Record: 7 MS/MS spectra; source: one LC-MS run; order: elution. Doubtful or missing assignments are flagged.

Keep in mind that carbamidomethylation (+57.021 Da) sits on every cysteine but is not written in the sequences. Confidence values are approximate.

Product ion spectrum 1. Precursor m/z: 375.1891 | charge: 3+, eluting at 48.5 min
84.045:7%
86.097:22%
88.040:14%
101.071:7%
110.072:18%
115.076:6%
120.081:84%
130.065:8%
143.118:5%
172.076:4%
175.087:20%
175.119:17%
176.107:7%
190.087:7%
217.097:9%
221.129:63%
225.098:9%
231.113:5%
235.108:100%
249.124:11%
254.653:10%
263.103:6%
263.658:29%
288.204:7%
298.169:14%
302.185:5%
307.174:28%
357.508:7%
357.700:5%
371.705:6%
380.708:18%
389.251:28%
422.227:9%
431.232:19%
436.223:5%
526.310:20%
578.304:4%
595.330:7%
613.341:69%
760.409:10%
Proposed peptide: N[+0.9840]FTFSHTLR (0.99)
Annotation:
L/I immonium 86.097
a1 88.040
H immonium 110.072
F immonium 120.081
y1 175.119
int(FT-28) 221.129
int(SH) 225.098
int(FT-18) 231.113
a2 235.108
int(FT) 249.124
y4-18^2+ 254.653
b2 263.103
y4^2+ 263.658
y2 288.204
y5-18^2+ 298.169
y5^2+ 307.174
y6-18^2+ 371.705
y6^2+ 380.708
y3 389.251
y7-18^2+ 422.227
y7^2+ 431.232
y4 526.310
y5-18 595.330
y5 613.341
y6 760.409

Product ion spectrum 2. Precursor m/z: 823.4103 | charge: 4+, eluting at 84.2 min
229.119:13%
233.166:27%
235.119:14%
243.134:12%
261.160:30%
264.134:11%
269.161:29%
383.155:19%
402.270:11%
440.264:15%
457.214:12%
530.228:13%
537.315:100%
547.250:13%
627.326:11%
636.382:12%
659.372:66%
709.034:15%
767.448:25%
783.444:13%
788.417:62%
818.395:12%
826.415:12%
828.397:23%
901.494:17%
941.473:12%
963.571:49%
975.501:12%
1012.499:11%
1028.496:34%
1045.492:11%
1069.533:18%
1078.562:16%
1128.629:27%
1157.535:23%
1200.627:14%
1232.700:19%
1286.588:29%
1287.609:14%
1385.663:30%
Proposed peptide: QAEAFLNNQEYVLAHTEMPTTLEGAEAAIK as its M+1 isotope (0.60)
Annotation:
b4-17 383.155
y4 402.270
b5-17 530.228
b5 547.250
y7 659.372
y8 788.417
y9 901.494
b18^2+ 1045.492
y12 1200.627

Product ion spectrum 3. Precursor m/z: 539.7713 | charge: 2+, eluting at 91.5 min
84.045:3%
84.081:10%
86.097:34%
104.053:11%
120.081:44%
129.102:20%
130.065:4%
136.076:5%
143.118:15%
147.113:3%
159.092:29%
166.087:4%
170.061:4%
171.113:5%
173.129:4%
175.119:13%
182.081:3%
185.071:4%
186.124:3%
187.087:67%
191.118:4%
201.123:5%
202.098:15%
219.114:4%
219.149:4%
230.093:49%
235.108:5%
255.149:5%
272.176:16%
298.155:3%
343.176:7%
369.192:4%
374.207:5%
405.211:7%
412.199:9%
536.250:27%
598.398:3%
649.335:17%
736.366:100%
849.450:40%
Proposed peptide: [+43.0058]-WISIMTER (0.99)
Annotation:
E-18 immonium 84.045
L/I immonium 86.097
M immonium 104.053
W immonium 159.092
int(IS-28) 173.129
y1 175.119
int(IS) 201.123
a1 202.098
b1 230.093
b2 343.176
y3 405.211
b3-18 412.199
y4 536.250
y5 649.335
y6 736.366
y7 849.450

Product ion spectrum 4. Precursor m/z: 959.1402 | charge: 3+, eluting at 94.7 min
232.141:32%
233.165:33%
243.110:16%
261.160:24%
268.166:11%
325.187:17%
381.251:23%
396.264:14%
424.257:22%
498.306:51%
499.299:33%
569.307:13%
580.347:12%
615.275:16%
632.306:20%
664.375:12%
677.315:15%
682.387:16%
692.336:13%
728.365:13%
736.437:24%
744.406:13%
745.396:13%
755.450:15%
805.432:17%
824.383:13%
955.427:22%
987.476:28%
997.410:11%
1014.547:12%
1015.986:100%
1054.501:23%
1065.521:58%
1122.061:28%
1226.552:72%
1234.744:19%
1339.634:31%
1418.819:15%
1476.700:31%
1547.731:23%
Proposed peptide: LFENQLVGPESIAHIGDVMFTGTADGR as its M+1 isotope (0.90)
Annotation:
y2 232.141
a2 233.165
int(NQ) 243.110
b2 261.160
b5-17 615.275
b5 632.306
b6-17 728.365
b6 745.396
y9 955.427
y19^2+ 987.476
y20^2+ 1015.986
y10 1054.501
y21^2+ 1065.521
y22^2+ 1122.061
y12 1226.552
y13 1339.634
y14 1476.700
y15 1547.731

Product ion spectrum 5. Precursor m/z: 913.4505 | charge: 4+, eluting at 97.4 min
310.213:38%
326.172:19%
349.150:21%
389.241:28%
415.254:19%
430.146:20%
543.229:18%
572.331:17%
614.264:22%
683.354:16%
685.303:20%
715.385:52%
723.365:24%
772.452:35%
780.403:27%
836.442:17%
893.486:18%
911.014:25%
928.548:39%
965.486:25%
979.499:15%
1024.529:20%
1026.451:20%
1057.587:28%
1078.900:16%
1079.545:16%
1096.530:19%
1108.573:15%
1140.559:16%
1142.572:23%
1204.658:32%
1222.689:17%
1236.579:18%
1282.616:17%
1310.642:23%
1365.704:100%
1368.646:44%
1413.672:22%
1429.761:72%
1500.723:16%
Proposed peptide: GMNALHVLEMSANPLDNN[+0.9840]GIEPGAFEGVTVFHIR (0.70); GMNALHVLEMSANPLDN[+0.9840]NGIEPGAFEGVTVFHIR (0.15)
Annotation under the best match:
int(PLD) 326.172
y4 572.331
y13^2+ 715.385
b7 723.365
y6 772.452
b8 836.442
y8 928.548
b9 965.486
y18^2+ 979.499
y9 1057.587
b10 1096.530
y10 1204.658
b12-18 1236.579
b13 1368.646
y13 1429.761

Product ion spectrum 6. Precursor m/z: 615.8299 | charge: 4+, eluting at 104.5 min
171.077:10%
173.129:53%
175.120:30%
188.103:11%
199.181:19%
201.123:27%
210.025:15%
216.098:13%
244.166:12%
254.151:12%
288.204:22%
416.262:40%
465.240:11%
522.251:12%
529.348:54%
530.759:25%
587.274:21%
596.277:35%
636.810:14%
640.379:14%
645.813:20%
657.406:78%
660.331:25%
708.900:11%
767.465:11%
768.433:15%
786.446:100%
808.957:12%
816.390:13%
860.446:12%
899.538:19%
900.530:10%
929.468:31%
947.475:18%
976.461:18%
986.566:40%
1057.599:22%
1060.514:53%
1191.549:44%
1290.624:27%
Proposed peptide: NTVSREELMMVLASLEQLQIR (0.99)
Annotation:
int(TV-28) 173.129
y1 175.120
a2 188.103
int(TV) 201.123
b2 216.098
y2 288.204
y3 416.262
b8^2+ 465.240
b9-17^2+ 522.251
y4 529.348
b9^2+ 530.759
b10-18^2+ 587.274
b10^2+ 596.277
b11-18^2+ 636.810
y5-17 640.379
b11^2+ 645.813
y5 657.406
y6-18 768.433
y6 786.446
b7 816.390
y7 899.538
b8 929.468
y8 986.566
y9 1057.599
b9 1060.514
b10 1191.549
b11 1290.624

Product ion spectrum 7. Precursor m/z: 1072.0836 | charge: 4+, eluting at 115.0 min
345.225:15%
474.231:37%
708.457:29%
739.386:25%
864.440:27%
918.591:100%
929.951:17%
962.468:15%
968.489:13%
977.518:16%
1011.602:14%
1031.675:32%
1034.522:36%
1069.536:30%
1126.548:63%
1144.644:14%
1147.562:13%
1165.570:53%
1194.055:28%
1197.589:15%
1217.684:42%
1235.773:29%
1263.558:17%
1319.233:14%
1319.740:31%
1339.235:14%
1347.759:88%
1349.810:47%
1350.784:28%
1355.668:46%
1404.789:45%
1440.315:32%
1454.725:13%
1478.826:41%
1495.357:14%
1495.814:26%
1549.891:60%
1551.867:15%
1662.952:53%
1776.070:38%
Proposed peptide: LISMAYGQIGMIQALGGFFTYFVILAENGFLPIHLLGLR as its M+1 isotope (0.90)
Annotation:
y3 345.225
y6 708.457
b8 864.440
y8 918.591
b9 977.518
y18^2+ 1011.602
y9 1031.675
b10 1034.522
b11-18 1147.562
b11 1165.570
y11 1235.773
y23^2+ 1319.233
y23^2+ 13C 1319.740
y24-17^2+ 1339.235
y24^2+ 1347.759
y12 1349.810
y13 1478.826
y14 1549.891
y28-17^2+ 1551.867
y15 1662.952
y16 1776.070

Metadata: Taxon: Homo sapiens. Frozen tissue, N-glycan release, ethanol protein precipitation; urea denaturation, DTT/IAA, Lys-C/trypsin digestion, C18 desalting; nanoAcquity UHPLC with Q Exactive Plus, data-dependent acquisition (top 15), label-free, technical triplicates. Experimental condition: material: lung tissue; clinical group: adjacent non-malignant lung tissue; method: nanoLC-MS/MS, Q Exactive Plus, data-dependent, label-free. Digest: trypsin. Method used for fragmentation: HCD.